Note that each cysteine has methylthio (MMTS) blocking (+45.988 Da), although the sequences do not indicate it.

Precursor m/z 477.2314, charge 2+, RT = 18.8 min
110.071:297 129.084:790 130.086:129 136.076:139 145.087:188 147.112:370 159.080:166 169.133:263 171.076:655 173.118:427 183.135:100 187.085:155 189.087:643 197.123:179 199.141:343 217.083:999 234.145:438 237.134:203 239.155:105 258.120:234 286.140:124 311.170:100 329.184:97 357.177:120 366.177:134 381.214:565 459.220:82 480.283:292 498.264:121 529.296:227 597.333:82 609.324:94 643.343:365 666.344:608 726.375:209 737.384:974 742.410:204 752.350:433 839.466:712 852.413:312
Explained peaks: [(147.11, "y1"), (234.15, "y2"), (381.21, "y3"), (480.28, "y4"), (609.32, "y5"), (666.34, "y6"), (737.38, "y7"), (852.41, "y8"), (217.08, "b2"), (130.09, "y1-NH3"), (189.09, "a2"), (286.14, "int GEV"), (357.18, "int AGEV")]
ID: TDAGEVFSK (prob. 99%)
Molecular formula: C41H64N10O16; Precursor mass error: -2.0 ppm; Bonds covered: 8 of 8; Neutral mass: 952.448 Da; Residues the ladder does not order: none

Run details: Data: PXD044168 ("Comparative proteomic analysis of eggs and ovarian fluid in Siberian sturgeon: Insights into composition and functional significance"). The specimen is from Acipenser baerii. Proteins were subjected to digestion with trypsin. The mass spectrometer used for acquisition was Orbitrap Exploris 480.